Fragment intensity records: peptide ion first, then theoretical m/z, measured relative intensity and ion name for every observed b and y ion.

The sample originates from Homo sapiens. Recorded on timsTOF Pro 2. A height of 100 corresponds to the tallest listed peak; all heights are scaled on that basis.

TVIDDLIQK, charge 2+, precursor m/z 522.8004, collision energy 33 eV
275.171 11 y2
388.255 51 y3
429.234 69 b4
501.340 78 y4
544.261 100 b5
616.366 66 y5
731.393 82 y6
844.477 68 y7
943.546 48 y8

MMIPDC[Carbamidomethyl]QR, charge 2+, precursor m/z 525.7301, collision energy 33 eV
263.088 11 b2
303.178 20 y2
376.172 10 b3
463.208 30 y3
578.235 11 y4
588.252 15 b5
675.288 100 y5
788.372 10 y6
919.412 11 y7

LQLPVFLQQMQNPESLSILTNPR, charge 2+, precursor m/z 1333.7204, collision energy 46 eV
272.172 16 y2
386.215 90 y3
600.346 100 y5
800.462 27 y7
1226.674 43 y11
1326.724 79 b11
1440.767 29 b12
1468.775 16 y13

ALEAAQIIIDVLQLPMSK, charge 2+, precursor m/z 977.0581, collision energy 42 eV
456.245 33 b5
462.238 100 y4
584.304 46 b6
697.388 49 b7
703.381 11 y6
810.472 26 b8
1030.560 24 y9
1143.644 5 y10
1250.735 6 b12
1256.728 13 y11
1369.812 39 y12

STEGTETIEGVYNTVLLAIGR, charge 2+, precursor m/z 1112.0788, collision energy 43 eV
375.151 100 b4
1104.505 16 b11
1218.720 47 y11
1275.742 67 y12
1404.785 91 y13

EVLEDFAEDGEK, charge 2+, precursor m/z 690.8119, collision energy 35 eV
229.118 100 b2
333.177 66 y3
448.204 50 y4
471.245 62 b4
577.246 26 y5
648.284 42 y6
795.352 32 y7
910.379 65 y8
1039.422 58 y9
1152.505 38 y10